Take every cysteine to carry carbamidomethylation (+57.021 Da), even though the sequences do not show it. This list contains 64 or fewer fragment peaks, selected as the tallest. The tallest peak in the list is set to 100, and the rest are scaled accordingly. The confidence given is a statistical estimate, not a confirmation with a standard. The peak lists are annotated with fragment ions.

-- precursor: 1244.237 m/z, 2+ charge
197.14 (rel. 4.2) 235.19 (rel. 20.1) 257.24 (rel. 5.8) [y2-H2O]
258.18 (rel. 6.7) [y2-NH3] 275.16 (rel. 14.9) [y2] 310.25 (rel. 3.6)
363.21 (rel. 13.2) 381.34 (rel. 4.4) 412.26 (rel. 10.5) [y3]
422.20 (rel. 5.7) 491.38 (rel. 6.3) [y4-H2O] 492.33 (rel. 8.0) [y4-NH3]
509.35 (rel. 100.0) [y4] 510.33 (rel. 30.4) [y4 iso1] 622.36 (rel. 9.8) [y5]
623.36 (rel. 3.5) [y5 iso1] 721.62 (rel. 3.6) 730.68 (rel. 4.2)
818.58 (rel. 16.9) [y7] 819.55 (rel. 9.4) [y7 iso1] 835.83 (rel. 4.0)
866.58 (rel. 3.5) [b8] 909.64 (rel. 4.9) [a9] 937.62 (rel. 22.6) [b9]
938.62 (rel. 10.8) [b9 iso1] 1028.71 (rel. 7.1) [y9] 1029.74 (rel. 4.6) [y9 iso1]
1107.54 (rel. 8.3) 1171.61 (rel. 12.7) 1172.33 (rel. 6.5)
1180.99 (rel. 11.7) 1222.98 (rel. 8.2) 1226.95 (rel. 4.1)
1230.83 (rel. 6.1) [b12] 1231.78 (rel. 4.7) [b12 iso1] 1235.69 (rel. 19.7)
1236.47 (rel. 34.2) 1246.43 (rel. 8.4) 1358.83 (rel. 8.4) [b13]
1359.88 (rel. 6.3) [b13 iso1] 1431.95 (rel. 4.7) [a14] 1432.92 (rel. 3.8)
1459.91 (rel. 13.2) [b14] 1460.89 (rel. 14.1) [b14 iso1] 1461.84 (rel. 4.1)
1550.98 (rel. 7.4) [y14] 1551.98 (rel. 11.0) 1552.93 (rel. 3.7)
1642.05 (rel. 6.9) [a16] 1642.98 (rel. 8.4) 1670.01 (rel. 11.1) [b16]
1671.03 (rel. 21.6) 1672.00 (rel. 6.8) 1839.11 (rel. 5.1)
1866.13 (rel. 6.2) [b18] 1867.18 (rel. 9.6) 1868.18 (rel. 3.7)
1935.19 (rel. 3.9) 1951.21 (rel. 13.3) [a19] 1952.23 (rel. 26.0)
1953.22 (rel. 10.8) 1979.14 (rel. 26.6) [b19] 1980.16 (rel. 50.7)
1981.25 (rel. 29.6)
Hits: {"RPIPISTTAPPVQTPLPVIPHQK": "90%"}
Modified residues: none
Calculated monoisotopic mass: 2486.4373 Da
Intensity explained: 52%
Bond coverage: 10 of 22
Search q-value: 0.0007
From protein: LIM domain-binding protein 3 (LDB3, O75112)
Organism: Homo sapiens
Precursor neutral mass: 2486.459 Da
Order taken from the database: R1-T8, P10-V12, P15-L16, P17-V18, Q22-K23

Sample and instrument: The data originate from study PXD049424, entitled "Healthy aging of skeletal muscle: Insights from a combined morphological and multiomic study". The sample was obtained from Homo sapiens. Recorded for this sample: material: skeletal muscle biopsy; clinical group: healthy (no neuromuscular disorder); extract: whole tissue protein lysate, tryptic digest. Enzyme used for proteolysis: trypsin. Mass spectrometer: Orbitrap Fusion Lumos. Fragmentation method: HCD. Low-resolution MS/MS; allow 0.5 m/z on fragment masses.